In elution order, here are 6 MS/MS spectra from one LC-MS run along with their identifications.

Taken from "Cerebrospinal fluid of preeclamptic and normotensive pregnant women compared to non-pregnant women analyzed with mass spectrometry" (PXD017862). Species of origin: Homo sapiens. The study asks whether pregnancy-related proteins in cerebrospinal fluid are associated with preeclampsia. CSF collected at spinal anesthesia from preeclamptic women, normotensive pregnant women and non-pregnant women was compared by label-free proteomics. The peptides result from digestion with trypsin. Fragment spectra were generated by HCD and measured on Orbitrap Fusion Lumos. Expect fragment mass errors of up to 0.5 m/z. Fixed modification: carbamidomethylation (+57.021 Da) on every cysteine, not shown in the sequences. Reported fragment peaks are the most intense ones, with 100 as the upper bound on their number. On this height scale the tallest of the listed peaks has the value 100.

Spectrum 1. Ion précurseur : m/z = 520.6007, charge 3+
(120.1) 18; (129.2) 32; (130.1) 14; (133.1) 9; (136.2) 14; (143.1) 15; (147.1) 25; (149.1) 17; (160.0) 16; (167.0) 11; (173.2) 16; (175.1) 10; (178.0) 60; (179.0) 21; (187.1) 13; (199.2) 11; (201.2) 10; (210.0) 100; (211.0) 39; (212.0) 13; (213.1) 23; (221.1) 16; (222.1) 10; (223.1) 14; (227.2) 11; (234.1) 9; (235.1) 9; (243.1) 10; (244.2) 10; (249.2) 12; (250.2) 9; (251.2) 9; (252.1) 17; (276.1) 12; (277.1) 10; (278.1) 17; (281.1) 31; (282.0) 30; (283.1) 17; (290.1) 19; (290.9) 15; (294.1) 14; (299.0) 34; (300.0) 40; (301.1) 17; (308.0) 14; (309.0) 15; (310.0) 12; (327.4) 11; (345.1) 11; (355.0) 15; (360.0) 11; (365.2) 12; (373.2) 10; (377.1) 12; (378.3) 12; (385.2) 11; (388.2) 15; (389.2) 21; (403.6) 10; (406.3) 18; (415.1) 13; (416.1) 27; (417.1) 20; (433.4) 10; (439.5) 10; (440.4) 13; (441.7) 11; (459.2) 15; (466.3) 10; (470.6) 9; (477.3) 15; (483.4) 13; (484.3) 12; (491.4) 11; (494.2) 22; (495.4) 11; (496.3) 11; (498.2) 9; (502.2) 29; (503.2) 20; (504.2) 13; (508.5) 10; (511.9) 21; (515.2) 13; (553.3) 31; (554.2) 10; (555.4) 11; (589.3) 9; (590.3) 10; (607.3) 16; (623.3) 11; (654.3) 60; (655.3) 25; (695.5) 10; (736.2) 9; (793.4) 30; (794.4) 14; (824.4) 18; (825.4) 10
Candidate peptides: {"LNHQ[Deamidated]LEGLTFQMK": "95%"}
Peak labels: 147.1 (y1), 278.1 (y2), 406.3 (y3), 553.3 (y4), 654.3 (y5), 824.4 (y7), 365.2 (b3), 494.2 (b4), 607.3 (b5), 793.4 (b7), 129.2 (y1-H2O), 388.2 (y3-H2O or b7-H2O^2), 589.3 (b5-H2O or y10-H2O^2), 120.1 (imm F), 554.2 (y4 M+1), 655.3 (y5 M+1), 794.4 (b7 M+1), 825.4 (y7 M+1)

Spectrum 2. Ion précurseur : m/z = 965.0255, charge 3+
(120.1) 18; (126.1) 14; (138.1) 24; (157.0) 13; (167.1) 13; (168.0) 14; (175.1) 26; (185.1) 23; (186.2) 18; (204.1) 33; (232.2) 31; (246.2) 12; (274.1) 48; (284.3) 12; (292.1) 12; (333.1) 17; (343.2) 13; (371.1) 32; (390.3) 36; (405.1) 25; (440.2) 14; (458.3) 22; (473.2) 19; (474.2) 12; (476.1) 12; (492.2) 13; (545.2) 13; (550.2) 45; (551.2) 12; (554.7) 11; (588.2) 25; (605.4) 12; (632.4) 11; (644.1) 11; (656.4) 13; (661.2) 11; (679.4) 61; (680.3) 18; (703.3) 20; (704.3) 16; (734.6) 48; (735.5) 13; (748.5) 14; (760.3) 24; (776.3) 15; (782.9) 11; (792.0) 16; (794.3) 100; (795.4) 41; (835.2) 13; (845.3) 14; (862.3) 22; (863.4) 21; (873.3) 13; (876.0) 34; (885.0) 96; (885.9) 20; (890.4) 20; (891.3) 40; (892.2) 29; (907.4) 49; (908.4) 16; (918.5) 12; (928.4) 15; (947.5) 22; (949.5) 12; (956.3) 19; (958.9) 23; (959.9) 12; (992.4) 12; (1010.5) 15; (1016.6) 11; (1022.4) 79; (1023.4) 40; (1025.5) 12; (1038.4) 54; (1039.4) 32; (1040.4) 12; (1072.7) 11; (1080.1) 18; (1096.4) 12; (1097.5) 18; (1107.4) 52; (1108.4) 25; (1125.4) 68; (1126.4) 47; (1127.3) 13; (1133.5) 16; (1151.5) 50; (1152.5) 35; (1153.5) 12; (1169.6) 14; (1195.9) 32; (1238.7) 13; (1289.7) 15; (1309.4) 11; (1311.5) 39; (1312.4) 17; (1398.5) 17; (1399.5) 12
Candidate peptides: {"DGYHDN[Deamidated]GMFSPSGESCEDIDECGTGR": "98%"}
Peak labels: 175.1 (y1), 232.2 (y2), 333.1 (y3), 167.1 (y3^2), 390.3 (y4), 550.2 (y5), 679.4 (y6), 794.3 (y7), 907.4 (y8), 1022.4 (y9), 1151.5 (y10), 1311.5 (y11), 656.4 (y11^2), 1398.5 (y12), 885.0 (y16^2), 928.4 (y17^2), 473.2 (b4), 588.2 (b5), 703.3 (b6), 760.3 (b7), 891.3 (b8), 1038.4 (b9), 1125.4 (b10), 1309.4 (b12), 748.5 (b14^2), 792.0 (b15^2), 776.3 (y7-H2O), 890.4 (y8-NH3), 1133.5 (y10-H2O), 873.3 (b8-H2O), 1107.4 (b10-H2O), 782.9 (b15-H2O^2), 120.1 (imm F), 551.2 (y5 M+1), 680.3 (y6 M+1), 795.4 (y7 M+1), 892.2 (b8 M+1), 908.4 (y8 M+1), 1023.4 (y9 M+1), 1039.4 (b9 M+1), 1108.4 (b10-H2O M+1), 1126.4 (b10 M+1), 1152.5 (y10 M+1), 1312.4 (y11 M+1), 1399.5 (y12 M+1)

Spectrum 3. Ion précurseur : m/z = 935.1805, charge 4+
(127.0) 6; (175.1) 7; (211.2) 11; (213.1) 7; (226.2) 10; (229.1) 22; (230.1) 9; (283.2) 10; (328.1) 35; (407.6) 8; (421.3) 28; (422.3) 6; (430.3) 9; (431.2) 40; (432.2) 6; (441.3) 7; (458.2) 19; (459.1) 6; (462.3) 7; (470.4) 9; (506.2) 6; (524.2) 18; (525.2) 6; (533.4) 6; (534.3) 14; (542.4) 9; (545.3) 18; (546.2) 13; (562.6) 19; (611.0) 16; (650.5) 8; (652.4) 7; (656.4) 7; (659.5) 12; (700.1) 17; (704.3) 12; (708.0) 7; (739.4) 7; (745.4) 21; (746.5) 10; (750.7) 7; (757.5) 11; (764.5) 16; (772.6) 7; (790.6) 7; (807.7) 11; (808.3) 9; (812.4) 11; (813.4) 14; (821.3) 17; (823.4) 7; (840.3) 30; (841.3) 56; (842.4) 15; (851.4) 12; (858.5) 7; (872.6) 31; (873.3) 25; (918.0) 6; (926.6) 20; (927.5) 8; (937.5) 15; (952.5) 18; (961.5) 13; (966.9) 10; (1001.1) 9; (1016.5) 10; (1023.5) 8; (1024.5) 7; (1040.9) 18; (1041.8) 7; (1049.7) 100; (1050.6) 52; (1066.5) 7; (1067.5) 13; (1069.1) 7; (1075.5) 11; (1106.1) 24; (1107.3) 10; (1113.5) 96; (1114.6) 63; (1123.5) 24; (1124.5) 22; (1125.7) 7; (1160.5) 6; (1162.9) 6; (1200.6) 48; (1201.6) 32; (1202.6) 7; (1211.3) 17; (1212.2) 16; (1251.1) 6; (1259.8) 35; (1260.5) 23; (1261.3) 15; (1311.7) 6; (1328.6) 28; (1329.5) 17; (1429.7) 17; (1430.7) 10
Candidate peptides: {"DHSHGPPLPQGPPPLLPMSCSSCQHATFGTN[Deamidated]GAQR": "95%", "DHSHGPPLPQGPPPLLPMSCSSCQHATFGTNGAQ[Deamidated]R": "5%"}
Too few site-determining ions to place the modification firmly.
Peak labels under the best match: 175.1 (y1), 431.2 (y4), 704.3 (y7), 851.4 (y8), 952.5 (y9), 1023.5 (y10), 1160.5 (y11), 1001.1 (y18^2), 1049.7 (y19^2), 1106.1 (y20^2), 1211.3 (y22^2), 1259.8 (y23^2), 840.3 (y23^3), 872.6 (y24^3), 1069.1 (y30^3), 127.0 (b2^2), 534.3 (b5), 841.3 (b8), 421.3 (b8^2), 1066.5 (b10), 1123.5 (b11), 562.6 (b11^2), 611.0 (b12^2), 659.5 (b13^2), 708.0 (b14^2), 764.5 (b15^2), 823.4 (b8-H2O), 506.2 (a5), 813.4 (a8), 432.2 (y4 M+1), 842.4 (b8 M+1), 1024.5 (y10 M+1)

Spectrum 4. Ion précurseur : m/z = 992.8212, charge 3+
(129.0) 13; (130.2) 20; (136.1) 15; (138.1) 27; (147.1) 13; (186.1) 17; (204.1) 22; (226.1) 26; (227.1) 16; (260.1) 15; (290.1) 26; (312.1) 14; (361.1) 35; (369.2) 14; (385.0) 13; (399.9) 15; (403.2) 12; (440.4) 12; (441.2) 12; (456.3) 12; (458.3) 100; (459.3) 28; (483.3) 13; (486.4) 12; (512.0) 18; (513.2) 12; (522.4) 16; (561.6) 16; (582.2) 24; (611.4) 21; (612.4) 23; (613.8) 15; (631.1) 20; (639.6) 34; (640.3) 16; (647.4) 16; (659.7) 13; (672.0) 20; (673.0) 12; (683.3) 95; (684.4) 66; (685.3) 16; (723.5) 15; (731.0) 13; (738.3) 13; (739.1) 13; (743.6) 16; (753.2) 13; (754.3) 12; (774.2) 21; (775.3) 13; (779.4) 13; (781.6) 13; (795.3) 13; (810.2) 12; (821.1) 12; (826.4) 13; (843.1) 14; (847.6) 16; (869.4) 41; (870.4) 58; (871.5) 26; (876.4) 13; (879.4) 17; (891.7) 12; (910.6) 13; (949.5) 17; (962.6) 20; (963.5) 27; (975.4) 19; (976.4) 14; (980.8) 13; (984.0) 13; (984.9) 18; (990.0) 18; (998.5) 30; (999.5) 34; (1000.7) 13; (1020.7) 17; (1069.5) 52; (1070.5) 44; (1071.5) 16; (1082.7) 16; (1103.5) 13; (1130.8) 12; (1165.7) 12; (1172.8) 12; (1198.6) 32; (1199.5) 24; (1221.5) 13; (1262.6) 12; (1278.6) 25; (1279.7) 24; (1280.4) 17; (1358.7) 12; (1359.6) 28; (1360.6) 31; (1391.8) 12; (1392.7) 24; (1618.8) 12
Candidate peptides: {"KPQ[Deamidated]SAVYSTGSN[Deamidated]GILLCEAEGEPQPTIK": "95%"}
Peak labels: 147.1 (y1), 260.1 (y2), 361.1 (y3), 458.3 (y4), 683.3 (y6), 869.4 (y8), 998.5 (y9), 1069.5 (y10), 1198.6 (y11), 1358.7 (y12), 226.1 (b2), 612.4 (b6), 963.5 (b9), 640.3 (b13^2), 1392.7 (b14), 1618.8 (b16), 810.2 (b16^2), 990.0 (b19^2), 1359.6 (b26^2), 129.0 (y1-H2O), 136.1 (imm Y), 459.3 (y4 M+1), 1070.5 (y10 M+1), 1199.5 (y11 M+1)

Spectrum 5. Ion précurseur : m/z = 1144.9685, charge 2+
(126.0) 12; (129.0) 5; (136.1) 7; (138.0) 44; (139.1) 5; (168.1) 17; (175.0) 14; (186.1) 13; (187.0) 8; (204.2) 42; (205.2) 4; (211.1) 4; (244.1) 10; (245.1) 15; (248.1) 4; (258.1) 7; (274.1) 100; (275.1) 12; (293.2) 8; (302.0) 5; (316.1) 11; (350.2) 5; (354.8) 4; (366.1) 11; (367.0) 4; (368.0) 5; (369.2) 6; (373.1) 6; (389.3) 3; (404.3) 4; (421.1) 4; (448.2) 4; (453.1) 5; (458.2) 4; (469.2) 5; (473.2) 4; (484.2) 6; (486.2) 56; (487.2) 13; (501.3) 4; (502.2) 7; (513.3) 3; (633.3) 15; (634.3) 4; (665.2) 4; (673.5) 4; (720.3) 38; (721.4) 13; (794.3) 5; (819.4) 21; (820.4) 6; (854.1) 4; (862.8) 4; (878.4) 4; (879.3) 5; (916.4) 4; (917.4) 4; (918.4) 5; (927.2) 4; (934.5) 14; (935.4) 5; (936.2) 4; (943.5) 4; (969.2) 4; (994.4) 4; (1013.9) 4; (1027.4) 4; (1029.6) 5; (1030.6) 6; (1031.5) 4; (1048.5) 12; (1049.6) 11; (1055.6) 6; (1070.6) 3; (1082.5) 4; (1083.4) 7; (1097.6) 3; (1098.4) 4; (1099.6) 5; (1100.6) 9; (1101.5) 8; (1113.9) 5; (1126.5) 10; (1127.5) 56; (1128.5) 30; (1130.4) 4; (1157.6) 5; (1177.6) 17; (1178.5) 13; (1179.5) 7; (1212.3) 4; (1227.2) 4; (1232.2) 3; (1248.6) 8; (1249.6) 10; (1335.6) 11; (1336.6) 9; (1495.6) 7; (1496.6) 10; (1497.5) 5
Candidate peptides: {"DQ[Deamidated]AGEYECSAENDVSFPDVR": "98%"}
Peak labels: 175.0 (y1), 274.1 (y2), 389.3 (y3), 486.2 (y4), 633.3 (y5), 720.3 (y6), 819.4 (y7), 934.5 (y8), 1048.5 (y9), 1177.6 (y10), 1248.6 (y11), 1335.6 (y12), 1495.6 (y13), 245.1 (b2), 316.1 (b3), 373.1 (b4), 502.2 (b5), 665.2 (b6), 794.3 (b7), 469.2 (y4-NH3), 916.4 (y8-H2O), 484.2 (b5-H2O), 136.1 (imm Y), 487.2 (y4 M+1), 634.3 (y5 M+1), 721.4 (y6 M+1), 820.4 (y7 M+1), 935.4 (y8 M+1), 1178.5 (y10 M+1), 1336.6 (y12 M+1)

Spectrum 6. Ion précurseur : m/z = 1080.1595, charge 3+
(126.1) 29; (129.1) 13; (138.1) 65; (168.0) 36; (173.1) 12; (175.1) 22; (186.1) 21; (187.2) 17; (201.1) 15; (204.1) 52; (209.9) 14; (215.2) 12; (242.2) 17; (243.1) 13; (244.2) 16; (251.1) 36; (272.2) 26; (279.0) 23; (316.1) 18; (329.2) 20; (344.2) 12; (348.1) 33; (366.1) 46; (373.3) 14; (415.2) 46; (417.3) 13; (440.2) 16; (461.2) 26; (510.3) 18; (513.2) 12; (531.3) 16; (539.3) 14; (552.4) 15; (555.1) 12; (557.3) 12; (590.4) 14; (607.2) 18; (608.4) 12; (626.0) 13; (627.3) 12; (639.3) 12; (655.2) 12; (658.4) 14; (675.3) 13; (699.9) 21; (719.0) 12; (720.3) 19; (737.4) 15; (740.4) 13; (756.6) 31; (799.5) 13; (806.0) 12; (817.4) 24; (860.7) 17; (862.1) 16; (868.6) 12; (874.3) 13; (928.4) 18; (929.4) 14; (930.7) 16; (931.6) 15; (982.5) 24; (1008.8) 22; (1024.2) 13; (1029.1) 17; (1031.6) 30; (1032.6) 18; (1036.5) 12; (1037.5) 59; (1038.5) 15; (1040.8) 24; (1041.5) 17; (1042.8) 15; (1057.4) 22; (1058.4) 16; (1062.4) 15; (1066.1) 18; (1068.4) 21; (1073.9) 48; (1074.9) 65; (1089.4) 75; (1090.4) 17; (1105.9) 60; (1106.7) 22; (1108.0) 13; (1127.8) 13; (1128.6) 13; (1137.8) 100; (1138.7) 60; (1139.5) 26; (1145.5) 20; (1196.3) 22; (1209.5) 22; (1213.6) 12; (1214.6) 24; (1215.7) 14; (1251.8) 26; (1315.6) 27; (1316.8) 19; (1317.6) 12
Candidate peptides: {"DYSLQIQNVDVTDDGPYTCSVQTQ[Deamidated]HTPR": "98%"}
Peak labels: 175.1 (y1), 272.2 (y2), 373.3 (y3), 510.3 (y4), 639.3 (y5), 740.4 (y6), 868.6 (y7), 1214.6 (y10), 1315.6 (y11), 982.5 (y17^2), 1089.4 (y19^2), 1196.3 (y21^2), 279.0 (b2), 366.1 (b3), 607.2 (b5), 720.3 (b6), 1037.5 (y9-NH3), 348.1 (b3-H2O), 461.2 (b4-H2O), 251.1 (a2), 1038.5 (y9-NH3 M+1), 1215.7 (y10 M+1)